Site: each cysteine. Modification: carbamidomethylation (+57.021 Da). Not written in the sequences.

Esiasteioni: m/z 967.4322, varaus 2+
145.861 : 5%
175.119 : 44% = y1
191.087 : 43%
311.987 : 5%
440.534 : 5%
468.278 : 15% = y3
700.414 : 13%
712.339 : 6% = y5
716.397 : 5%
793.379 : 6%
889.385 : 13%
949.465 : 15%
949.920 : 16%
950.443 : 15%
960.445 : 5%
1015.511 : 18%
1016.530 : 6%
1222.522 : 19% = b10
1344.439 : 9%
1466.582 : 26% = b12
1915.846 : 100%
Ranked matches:
1) MRQEAEQYADEDHRR (tentative)
Precursor neutral mass: 1932.850 Da

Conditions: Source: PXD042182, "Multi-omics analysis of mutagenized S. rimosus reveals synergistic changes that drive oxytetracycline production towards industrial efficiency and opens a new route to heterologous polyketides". The sample comes from Streptomyces rimosus subsp. rimosus. Experimental condition: material: cells. Enzymatic digestion was performed using trypsin. Which instrument? Q Exactive HF. Processing: isotope clusters collapsed and converted to charge 1; other peaks left as measured.